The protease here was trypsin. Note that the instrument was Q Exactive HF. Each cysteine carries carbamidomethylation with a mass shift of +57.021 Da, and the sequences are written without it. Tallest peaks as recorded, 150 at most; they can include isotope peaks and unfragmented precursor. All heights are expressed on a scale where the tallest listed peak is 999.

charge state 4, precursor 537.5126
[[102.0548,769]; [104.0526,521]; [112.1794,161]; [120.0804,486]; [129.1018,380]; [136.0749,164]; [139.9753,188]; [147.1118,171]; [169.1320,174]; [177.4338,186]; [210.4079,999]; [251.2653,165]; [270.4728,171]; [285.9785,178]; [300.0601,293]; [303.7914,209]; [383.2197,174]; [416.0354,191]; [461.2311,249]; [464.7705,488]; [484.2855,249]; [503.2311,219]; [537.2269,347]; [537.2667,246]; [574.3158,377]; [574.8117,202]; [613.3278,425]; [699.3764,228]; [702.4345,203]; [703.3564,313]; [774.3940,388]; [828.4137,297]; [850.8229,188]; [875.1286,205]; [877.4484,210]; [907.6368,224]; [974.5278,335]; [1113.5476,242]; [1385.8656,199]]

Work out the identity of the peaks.
147.1118 y1 +K, 461.2311 y4 +ENA, 574.3158 y5 +L, 703.3564 y6 +E, 774.3940 y7 +A, 484.2855 b4, 613.3278 b5 +E, 828.4137 b7 +SQ, 1113.5476 b10 +VDA, 129.1018 y1-H2O, 120.0804 b2-NH3^2, 102.0548 imm E, 104.0526 imm M

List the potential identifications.
VRDLESQVDAMEAELENAK
Probability correct: 0.99